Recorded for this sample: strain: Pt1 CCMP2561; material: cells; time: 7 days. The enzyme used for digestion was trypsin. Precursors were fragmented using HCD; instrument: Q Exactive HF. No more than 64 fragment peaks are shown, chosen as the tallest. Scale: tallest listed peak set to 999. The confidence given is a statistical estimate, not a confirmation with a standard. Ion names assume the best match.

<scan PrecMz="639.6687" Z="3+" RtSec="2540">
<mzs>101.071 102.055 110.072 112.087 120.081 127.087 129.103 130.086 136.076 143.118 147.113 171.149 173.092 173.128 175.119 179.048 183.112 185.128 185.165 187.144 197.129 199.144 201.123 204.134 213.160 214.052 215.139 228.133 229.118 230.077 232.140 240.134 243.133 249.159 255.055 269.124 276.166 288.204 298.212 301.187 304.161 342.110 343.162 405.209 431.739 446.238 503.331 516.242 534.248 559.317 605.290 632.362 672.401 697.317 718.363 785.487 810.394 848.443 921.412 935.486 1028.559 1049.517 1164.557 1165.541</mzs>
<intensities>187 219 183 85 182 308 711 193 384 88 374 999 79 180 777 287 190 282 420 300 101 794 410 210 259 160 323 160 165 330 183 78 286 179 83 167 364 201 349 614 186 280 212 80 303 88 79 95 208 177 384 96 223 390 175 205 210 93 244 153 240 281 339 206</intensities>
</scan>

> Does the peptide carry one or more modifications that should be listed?
Negative.

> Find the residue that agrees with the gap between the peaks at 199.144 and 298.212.
Here the gap is 99.068, a match for valine (V) with its residue mass of 99.068.

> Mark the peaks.
175.12 → y1 +R
503.33 → y4 +SIK
632.36 → y5 +E
848.44 → y7 +SE
935.49 → y8 +S
1049.52 → y9 +N
1164.56 → y10 +D
810.39 → y14++
199.14 → b2 +VV
298.21 → b3 +V
171.15 → a2
343.16 → internal-IDN
102.06 → E immonium
112.09 → R-NH3 immonium

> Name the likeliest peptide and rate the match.
VVVIDNLDNSSEESIKR
Est. probability: 99%
Probable second peptide in the scan: TM(ox)NEIILAAER [z=2] - y2 304.16, y4 446.24, y5 559.32, y6 672.40, y7 785.49